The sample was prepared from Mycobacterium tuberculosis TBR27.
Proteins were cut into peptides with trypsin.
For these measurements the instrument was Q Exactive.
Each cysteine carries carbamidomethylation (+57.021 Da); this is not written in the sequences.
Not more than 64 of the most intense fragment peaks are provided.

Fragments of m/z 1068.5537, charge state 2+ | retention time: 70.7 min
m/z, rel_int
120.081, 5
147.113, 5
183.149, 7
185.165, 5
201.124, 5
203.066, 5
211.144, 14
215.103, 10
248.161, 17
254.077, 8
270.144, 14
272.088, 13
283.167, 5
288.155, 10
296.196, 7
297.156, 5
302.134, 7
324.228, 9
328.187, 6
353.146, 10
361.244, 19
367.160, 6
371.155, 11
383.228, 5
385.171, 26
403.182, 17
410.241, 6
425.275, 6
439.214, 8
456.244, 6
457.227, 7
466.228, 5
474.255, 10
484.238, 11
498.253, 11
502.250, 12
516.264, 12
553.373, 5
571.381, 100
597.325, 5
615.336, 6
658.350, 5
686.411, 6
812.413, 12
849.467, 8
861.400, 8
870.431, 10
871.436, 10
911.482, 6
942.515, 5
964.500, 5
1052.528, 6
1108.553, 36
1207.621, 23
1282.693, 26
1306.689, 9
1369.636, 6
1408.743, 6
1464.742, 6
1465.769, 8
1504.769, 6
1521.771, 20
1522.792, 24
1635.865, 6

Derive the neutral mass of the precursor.
2135.093 Da, obtained as 2 × (m/z − 1.00728).

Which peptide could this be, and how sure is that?
1) VDSSLLGGTVVGSDYDPLLTK (0.99)

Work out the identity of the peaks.
m/z 147.11: y_1
m/z 248.16: y_2
m/z 361.24: y_3
m/z 571.38: y_5
m/z 686.41: y_6
m/z 849.47: y_7
m/z 964.50: y_8
m/z 1108.55: y_10
m/z 1207.62: y_11
m/z 1306.69: y_12
m/z 1464.74: y_14
m/z 1521.77: y_15
m/z 215.10: b_2
m/z 302.13: b_3
m/z 502.25: b_5
m/z 615.34: b_6
m/z 553.37: y_5-H2O
m/z 371.16: b_4-H2O
m/z 484.24: b_5-H2O
m/z 597.33: b_6-H2O
m/z 812.41: b_9-H2O
m/z 911.48: b_10-H2O
m/z 474.26: a_5
m/z 183.15: internal PL-CO
m/z 201.12: internal SL
m/z 203.07: internal DS
m/z 211.14: internal PL
m/z 270.14: internal SSL-H2O
m/z 288.16: internal SSL
m/z 324.23: internal PLL
m/z 403.18: internal DSSL
m/z 425.28: internal PLLT
m/z 1465.77: y_14 iso1
m/z 1522.79: y_15 iso1